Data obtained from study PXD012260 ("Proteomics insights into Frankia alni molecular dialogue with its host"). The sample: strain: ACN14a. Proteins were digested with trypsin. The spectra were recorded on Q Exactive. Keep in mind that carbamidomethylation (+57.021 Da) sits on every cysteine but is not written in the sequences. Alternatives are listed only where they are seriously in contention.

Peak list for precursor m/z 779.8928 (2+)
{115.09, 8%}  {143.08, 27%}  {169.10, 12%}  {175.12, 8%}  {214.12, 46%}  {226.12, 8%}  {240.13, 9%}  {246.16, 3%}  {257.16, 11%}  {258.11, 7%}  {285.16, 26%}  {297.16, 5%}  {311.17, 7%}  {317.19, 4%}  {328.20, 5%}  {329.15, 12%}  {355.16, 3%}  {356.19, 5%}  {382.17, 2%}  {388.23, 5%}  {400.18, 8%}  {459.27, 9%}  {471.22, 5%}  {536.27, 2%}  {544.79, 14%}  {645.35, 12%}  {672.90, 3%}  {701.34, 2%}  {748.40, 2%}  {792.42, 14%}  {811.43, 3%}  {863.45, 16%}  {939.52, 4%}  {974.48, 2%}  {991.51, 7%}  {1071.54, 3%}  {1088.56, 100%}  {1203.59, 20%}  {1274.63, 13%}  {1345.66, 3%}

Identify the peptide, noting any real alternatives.
AAAAADPQAFWAAAAR 0.99

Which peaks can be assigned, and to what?
115.09  a2
143.08  b2
175.12  y1
214.12  b3
226.12  PQ internal
246.16  y2
257.16  a4
258.11  AAD internal
285.16  b4
297.16  PQA internal
317.19  y3
328.20  a5
329.15  AAAD internal
355.16  AADP internal
356.19  b5
388.23  y4
459.27  y5
471.22  b6
536.27  y10-NH3^2
544.79  y10^2
645.35  y6
792.42  y7
863.45  y8
974.48  y9-NH3
991.51  y9
1071.54  y10-NH3
1088.56  y10
1203.59  y11
1274.63  y12
1345.66  y13

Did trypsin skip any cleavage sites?
None were missed.

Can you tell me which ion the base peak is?
m/z 1088.56 = y10; the last 10 residues (PQAFWAAAAR), charge 1+.

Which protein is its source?
Acetate--CoA ligase (acs, Q0RDF8), residues 71 to 86.

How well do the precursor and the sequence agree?
Theory gives m/z 779.8917; the error is then +1.4 ppm.